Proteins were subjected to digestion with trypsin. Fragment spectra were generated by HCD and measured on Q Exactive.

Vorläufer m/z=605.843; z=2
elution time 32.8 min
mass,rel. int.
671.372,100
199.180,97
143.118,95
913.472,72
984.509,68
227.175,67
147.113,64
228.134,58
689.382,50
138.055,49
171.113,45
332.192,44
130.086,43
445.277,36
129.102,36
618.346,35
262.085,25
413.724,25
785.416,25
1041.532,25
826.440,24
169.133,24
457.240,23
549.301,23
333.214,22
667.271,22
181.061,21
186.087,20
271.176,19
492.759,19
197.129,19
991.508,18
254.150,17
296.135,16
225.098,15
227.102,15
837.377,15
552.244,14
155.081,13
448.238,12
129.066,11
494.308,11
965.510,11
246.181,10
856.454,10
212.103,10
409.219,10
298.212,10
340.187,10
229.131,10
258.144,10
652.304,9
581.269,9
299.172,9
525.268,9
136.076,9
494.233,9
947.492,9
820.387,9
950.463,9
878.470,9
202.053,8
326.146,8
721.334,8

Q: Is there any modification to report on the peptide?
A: No, none to report.

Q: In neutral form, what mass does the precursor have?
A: M = (m/z − 1.00728) × 2 = 1209.671 Da.

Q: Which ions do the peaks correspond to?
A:
147.113 y1
246.181 y2
333.214 y3
448.238 y4
618.346 y6
689.382 y7
826.440 y8
413.724 y8^2
913.472 y9
457.240 y9^2
984.509 y10
492.759 y10^2
549.301 y11^2
227.175 b2
298.212 b3
878.470 b9
965.510 b10
129.102 y1-H2O
130.086 y1-NH3
671.372 y7-H2O
947.492 b10-H2O
199.180 a2
129.066 int. AG
143.118 int. GL-CO
171.113 int. GL
225.098 int. SH
296.135 int. ASH
409.219 int. LASH

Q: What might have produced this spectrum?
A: ILASHAGLDSVK - 0.99

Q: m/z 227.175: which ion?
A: The peak at m/z 227.175 comes from b2, that is, the first 2 residues (IL), charge 1+.